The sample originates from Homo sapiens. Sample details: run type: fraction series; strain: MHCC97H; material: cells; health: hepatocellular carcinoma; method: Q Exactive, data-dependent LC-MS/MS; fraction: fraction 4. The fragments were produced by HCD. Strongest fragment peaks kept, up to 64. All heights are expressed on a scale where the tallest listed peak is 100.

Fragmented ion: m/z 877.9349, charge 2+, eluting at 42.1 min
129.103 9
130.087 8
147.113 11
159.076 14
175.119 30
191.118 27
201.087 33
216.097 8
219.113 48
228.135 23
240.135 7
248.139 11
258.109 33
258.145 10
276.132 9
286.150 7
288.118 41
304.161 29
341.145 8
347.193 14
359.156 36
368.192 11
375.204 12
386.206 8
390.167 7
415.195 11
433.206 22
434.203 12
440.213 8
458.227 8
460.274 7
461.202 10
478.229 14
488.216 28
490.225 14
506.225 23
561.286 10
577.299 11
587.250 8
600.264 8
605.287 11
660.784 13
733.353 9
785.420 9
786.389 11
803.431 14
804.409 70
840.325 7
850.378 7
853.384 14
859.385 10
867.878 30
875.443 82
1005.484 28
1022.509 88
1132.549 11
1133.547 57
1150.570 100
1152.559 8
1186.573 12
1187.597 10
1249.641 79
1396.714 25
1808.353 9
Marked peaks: 1150.570 [y10], 1022.509 [y9], 875.443 [y8], 1249.641 [y11], 804.409 [y7], 1133.547 [y10-NH3], 219.113 [int AF], 288.118 [b3], 359.156 [b4], 258.109 [int QE], 201.087 [int EA], 1005.484 [y9-NH3], 488.216 [b5-H2O], 191.118 [int AF-CO], 1396.714 [y12], 228.135 [int VQ], 506.225 [b5], 159.076 [b2], 478.229 [a5], 347.193 [y3], 434.203 [int QFAS], 375.204 [int FVQ], 248.139 [int QF-CO], 577.299 [a6], 1132.549 [y10-H2O], 147.113 [y1], 605.287 [b6], 786.389 [y7-H2O], 258.145 [y2-H2O], 129.103 [y1-H2O], 276.132 [int QF], 733.353 [b7], 341.145 [b4-H2O], 458.227 [int SQEL], 130.087 [y1-NH3], 216.097 [int SQ], 460.274 [y4]
Rank 1: TGEAFVQFASQELAEK (uncertain, 50%); TGEAFVQFASQEIAEK (uncertain, 50%)
These differ only by I and L, which have the same mass.